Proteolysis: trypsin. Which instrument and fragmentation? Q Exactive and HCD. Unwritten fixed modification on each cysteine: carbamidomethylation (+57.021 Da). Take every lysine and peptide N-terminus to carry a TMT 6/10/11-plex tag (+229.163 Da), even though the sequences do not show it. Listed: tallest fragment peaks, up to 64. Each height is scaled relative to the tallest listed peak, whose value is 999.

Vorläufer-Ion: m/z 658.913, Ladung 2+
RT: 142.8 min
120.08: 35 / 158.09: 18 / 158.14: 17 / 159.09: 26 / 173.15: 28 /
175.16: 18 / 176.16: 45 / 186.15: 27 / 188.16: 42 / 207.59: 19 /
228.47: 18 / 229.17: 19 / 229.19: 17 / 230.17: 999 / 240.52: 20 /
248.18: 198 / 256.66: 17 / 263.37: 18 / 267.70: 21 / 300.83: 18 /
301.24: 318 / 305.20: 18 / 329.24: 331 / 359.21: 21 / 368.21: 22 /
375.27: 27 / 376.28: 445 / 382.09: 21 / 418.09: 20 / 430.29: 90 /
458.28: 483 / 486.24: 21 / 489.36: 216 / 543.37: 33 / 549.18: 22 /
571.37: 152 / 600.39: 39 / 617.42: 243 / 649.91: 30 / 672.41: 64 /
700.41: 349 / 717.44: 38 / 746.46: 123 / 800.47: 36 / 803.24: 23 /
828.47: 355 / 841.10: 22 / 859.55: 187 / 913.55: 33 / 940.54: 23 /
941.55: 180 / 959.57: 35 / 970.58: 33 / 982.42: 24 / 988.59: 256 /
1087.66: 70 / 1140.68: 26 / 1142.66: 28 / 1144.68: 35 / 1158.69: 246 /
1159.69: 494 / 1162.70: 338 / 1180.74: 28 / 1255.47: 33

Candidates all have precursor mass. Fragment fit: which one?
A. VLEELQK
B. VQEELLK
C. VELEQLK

VELEQLK, option C. Number of matched b and y ions: 8 for A, 6 for B and 12 for C.

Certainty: high, 99%
Peak annotations:
  230.17 cleaved tag
  301.24 a1+
  329.24 b1+
  376.28 y1+
  430.29 a2+
  458.28 b2+
  489.36 y2+
  543.37 a3+
  571.37 b3+
  600.39 y3-NH3+
  617.42 y3+
  649.91 parent-H2O++
  672.41 a4+
  700.41 b4+
  746.46 y4+
  800.47 a5+
  828.47 b5+
  859.55 y5+
  913.55 a6+
  941.55 b6+
  970.58 y6-H2O+
  988.59 y6+